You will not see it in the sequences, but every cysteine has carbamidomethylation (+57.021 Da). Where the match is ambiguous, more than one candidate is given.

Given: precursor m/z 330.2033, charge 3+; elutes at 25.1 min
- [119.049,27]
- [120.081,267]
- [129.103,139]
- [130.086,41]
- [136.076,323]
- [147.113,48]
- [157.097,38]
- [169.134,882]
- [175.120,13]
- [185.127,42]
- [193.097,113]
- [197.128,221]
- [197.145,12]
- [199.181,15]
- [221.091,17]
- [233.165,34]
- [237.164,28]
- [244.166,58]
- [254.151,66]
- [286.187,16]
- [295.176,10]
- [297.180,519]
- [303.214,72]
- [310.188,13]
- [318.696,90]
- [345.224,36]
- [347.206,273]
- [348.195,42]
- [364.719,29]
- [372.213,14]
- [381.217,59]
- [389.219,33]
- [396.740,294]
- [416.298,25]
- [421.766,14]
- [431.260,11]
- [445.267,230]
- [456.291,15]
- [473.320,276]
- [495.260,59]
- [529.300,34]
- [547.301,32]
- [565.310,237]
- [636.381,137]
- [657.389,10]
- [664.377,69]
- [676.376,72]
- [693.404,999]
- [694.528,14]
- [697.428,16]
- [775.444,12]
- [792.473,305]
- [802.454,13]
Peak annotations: y1 +K = 147.113, y2 +R = 303.214, y3 +I = 416.298, y4 +G = 473.320, y4++ = 237.164, y5 +Y = 636.381, y5++ = 318.696, y6 +G = 693.404, y6++ = 347.206, y7 +V = 792.473, y7++ = 396.740, y8++ +P = 445.267, y8+++ = 297.180, b2 +VP = 197.128, y1-H2O = 129.103, y1-NH3 = 130.086, y2-NH3 = 286.187, y4-NH3 = 456.291, y6-NH3 = 676.376, y7-NH3 = 775.444, a2 = 169.134, int. VG = 157.097, int. GY-CO = 193.097, int. GY = 221.091, int. PVG = 254.151, imm. Y = 136.076
Best candidate: VPVGYGIRK, probability 99%
Elemental formula: C46H77N13O11 | Matched intensity: 81% | Backbone bonds with an ion: 8 of 8 | Protein match: Elongation factor 1-delta (EEF1D, P29692) | Protein positions: 234-242 | Organism: Homo sapiens | Neutral mass: 987.588 Da | Stretches of unproven order: none

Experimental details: The sample is from Homo sapiens. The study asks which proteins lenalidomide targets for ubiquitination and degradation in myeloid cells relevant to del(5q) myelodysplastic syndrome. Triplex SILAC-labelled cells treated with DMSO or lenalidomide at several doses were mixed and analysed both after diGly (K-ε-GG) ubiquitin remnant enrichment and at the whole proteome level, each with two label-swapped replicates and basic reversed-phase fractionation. Recorded for this sample: extract: whole proteome; method: triplex SILAC (light/medium/heavy), basic reversed-phase fractionation, Q Exactive; silac mix: light DMSO, medium lenalidomide 1 uM, heavy lenalidomide 10 uM; fraction: 03. Which fragmentation method? HCD.